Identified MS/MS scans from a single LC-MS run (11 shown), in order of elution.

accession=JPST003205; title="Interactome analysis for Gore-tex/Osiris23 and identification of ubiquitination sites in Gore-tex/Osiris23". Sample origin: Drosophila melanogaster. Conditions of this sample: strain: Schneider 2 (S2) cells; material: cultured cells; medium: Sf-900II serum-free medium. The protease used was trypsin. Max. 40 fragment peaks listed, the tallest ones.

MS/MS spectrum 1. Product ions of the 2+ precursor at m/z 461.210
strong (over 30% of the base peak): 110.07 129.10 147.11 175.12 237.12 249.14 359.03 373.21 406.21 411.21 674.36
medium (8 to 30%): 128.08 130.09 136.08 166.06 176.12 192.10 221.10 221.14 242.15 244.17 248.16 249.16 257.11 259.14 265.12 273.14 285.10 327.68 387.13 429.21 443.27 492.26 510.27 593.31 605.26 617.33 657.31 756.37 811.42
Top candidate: TYM[+15.9949]HPEK [almost certain]
Formula: C40H60N10O13S | Calculated monoisotopic mass: 920.4062 Da | Intensity explained: 42%
Fragment assignments: {"imm(H)": 110.07, "y1-H2O+": 129.10, "y1-NH3+": 130.09, "imm(Y)": 136.08, "y1+": 147.11, "a2+": 237.12, "b2+": 265.12, "y3+": 373.21, "prec-CH4SO++": 429.21, "y4-H2O+": 492.26, "y4+": 510.27, "y5-CH4SO+": 593.31, "y5+": 657.31, "y6-CH4SO+": 756.37}

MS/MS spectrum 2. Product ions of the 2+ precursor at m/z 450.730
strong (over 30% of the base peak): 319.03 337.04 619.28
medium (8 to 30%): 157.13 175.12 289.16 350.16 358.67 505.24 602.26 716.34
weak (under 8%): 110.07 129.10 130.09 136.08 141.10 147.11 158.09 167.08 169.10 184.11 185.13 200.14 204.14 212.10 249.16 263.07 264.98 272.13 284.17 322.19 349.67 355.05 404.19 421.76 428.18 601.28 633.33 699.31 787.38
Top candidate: IAPNTDNR [almost certain]
Formula: C36H61N13O14 | Calculated monoisotopic mass: 899.4461 Da | Intensity explained: 51%
Fragment assignments: {"int(AP-CO)": 141.10, "a2+": 157.13, "y1-NH3+": 158.09, "int(AP)": 169.10, "y1+": 175.12, "int(PN-CO)": 184.11, "b2+": 185.13, "int(PN)": 212.10, "y2-NH3+": 272.13, "y2+": 289.16, "y6-H2O++": 349.67, "y6-NH3++": 350.16, "y6++": 358.67, "y3+": 404.19, "int(PNTD)": 428.18, "y4+": 505.24, "y5-H2O+": 601.28, "y5-NH3+": 602.26, "y5+": 619.28, "y6-NH3+": 699.31, "y6+": 716.34, "y7+": 787.38}

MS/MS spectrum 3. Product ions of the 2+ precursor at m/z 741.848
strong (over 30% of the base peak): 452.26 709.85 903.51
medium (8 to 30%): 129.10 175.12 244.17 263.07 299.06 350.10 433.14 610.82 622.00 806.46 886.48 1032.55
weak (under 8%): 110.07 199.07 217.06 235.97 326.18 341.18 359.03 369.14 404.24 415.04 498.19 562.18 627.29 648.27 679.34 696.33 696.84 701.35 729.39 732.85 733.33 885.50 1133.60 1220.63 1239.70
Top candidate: DM[+15.9949]SKSLSWLDER [highly likely]
Formula: C62H99N17O23S | Calculated monoisotopic mass: 1481.6820 Da | Intensity explained: 30%
Fragment assignments: {"y1+": 175.12, "b2-CH4SO+": 199.07, "b2+": 263.07, "b3+": 350.10, "y10++": 610.82, "b7-CH4SO+": 701.35, "prec-CH4SO++": 709.85, "prec-H2O++": 732.85, "prec-NH3++": 733.33, "y9+": 1133.60, "y10+": 1220.63}

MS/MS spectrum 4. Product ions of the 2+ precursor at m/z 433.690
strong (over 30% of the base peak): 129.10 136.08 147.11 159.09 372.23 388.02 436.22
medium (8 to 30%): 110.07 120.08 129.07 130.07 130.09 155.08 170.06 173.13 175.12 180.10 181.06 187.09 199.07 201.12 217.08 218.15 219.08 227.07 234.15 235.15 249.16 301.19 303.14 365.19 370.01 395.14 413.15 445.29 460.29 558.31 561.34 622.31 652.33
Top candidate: EDWAM[+15.9949]AK [almost certain]
Formula: C37H55N9O13S | Calculated monoisotopic mass: 865.3640 Da | Intensity explained: 54%
Fragment assignments: {"y1-H2O+": 129.10, "y1-NH3+": 130.09, "y1+": 147.11, "imm(W)": 159.09, "y2-NH3+": 201.12, "a2+": 217.08, "y2+": 218.15, "b2-H2O+": 227.07, "y3-CH4SO+": 301.19, "y5-NH3++": 303.14, "y3+": 365.19, "y4-CH4SO+": 372.23, "b3-H2O+": 413.15, "y4+": 436.22, "y5-CH4SO+": 558.31, "y5+": 622.31}

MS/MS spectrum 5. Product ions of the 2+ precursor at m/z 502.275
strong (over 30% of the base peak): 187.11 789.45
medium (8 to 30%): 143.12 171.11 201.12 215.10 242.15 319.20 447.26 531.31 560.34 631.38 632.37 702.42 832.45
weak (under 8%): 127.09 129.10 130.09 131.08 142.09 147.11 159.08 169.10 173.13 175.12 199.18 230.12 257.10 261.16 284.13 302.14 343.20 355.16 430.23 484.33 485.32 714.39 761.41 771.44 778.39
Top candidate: DVSAALQTAK [almost certain]
Formula: C42H74N12O16 | Calculated monoisotopic mass: 1002.5346 Da | Intensity explained: 72%
Fragment assignments: {"y1-H2O+": 129.10, "y1-NH3+": 130.09, "int(SA-CO)": 131.08, "y1+": 147.11, "int(SA)": 159.08, "a2+": 187.11, "y2-NH3+": 201.12, "b2+": 215.10, "int(QT)": 230.12, "int(LQ)": 242.15, "b3-H2O+": 284.13, "b3+": 302.14, "y3+": 319.20, "y7-NH3++": 343.20, "b4-H2O+": 355.16, "y4-NH3+": 430.23, "y4+": 447.26, "y5+": 560.34, "y6+": 631.38, "y7+": 702.42, "y8-H2O+": 771.44, "y8+": 789.45}

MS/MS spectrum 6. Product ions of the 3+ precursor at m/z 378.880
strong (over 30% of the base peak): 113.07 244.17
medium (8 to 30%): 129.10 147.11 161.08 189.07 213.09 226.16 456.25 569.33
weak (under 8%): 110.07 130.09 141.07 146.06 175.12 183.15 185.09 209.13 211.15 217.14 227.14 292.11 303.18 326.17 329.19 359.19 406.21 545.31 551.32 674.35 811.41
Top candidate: IPLHELEQR [highly likely]
Formula: C50H83N15O15 | Calculated monoisotopic mass: 1133.6193 Da | Intensity explained: 7%
Fragment assignments: {"imm(H)": 110.07, "y1+": 175.12, "a2+": 183.15, "b2+": 211.15, "y2+": 303.18, "y6++": 406.21, "y4+": 545.31, "y5+": 674.35, "y6+": 811.41}

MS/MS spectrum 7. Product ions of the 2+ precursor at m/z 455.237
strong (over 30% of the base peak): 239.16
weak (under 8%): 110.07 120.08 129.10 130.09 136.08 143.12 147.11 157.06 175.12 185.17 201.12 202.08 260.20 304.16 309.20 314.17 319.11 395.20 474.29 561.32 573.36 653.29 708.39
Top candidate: SNFETALK [highly likely]
Formula: C40H64N10O14 | Calculated monoisotopic mass: 908.4603 Da | Intensity explained: 14%
Fragment assignments: {"imm(F)": 120.08, "y1-H2O+": 129.10, "y1-NH3+": 130.09, "y1+": 147.11, "b2+": 202.08, "y2+": 260.20, "y5+": 561.32, "y6+": 708.39}

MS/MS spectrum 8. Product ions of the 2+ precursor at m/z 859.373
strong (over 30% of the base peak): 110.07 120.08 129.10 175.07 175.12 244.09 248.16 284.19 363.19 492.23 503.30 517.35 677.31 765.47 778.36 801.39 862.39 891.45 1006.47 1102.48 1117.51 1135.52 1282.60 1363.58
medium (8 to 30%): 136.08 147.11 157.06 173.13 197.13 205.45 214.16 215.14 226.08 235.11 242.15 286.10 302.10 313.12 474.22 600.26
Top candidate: SSSSSFEDLTNAEDTK [almost certain]
Formula: C69H108N18O33 | Calculated monoisotopic mass: 1716.7326 Da | Intensity explained: 57%
Fragment assignments: {"imm(F)": 120.08, "y1-H2O+": 129.10, "y1+": 147.11, "b2-H2O+": 157.06, "b2+": 175.07, "int(LT-H2O)": 197.13, "int(LT)": 215.14, "int(SF)": 235.11, "b3-H2O+": 244.09, "y2+": 248.16, "y3+": 363.19, "y4-H2O+": 474.22, "y4+": 492.23, "y6+": 677.31, "y7+": 778.36, "y8+": 891.45, "y9+": 1006.47, "y10-H2O+": 1117.51, "y10+": 1135.52, "y11+": 1282.60}

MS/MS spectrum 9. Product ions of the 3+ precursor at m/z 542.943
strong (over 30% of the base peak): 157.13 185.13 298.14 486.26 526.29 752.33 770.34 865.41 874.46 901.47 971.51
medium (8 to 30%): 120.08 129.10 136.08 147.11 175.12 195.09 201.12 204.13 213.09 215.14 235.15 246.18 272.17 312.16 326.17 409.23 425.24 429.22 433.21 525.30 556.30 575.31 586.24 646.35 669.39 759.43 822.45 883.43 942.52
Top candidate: GHYNNVSSVLFHPR [highly likely]
Formula: C73H107N23O20 | Calculated monoisotopic mass: 1625.8063 Da | Intensity explained: 15%
Fragment assignments: {"imm(F)": 120.08, "imm(Y)": 136.08, "y1+": 175.12, "b2+": 195.09, "y2+": 272.17, "y3+": 409.23, "y4+": 556.30, "b5+": 586.24, "y5+": 669.39, "y8+": 942.52}

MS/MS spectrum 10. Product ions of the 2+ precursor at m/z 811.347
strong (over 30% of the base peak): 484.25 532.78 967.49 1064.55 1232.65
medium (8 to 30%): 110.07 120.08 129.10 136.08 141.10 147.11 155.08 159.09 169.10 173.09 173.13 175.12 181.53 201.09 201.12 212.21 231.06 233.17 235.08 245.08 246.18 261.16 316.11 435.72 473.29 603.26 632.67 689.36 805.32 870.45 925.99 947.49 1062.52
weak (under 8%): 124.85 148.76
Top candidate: AEDDEDGEWETVVK [highly likely]
Formula: C68H100N16O30 | Calculated monoisotopic mass: 1620.6791 Da | Intensity explained: 18%
Fragment assignments: {"y1-H2O+": 129.10, "y1+": 147.11, "imm(W)": 159.09, "a2+": 173.09, "b2+": 201.09, "y2+": 246.18, "b3+": 316.11, "y8+": 947.49, "y9+": 1062.52}

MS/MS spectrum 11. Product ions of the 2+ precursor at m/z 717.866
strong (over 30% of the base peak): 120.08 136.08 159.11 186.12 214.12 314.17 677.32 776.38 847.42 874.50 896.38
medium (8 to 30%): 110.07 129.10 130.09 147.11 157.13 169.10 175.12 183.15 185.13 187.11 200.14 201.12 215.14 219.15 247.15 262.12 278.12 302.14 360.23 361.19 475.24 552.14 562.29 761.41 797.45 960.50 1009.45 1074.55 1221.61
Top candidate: NVFNIAVDSDNVK [almost certain]
Formula: C62H99N17O22 | Calculated monoisotopic mass: 1433.7151 Da | Intensity explained: 63%
Fragment assignments: {"imm(F)": 120.08, "y1-H2O+": 129.10, "y1-NH3+": 130.09, "y1+": 147.11, "int(IA-CO)": 157.13, "int(IA)": 185.13, "a2+": 186.12, "b2+": 214.12, "int(VF-CO)": 219.15, "int(VF)": 247.15, "int(FN)": 262.12, "int(VDS)": 302.14, "y3+": 360.23, "b3+": 361.19, "b4+": 475.24, "y5+": 562.29, "y6+": 677.32, "y7+": 776.38, "y8+": 847.42, "b9+": 960.50, "y10+": 1074.55, "y11+": 1221.61}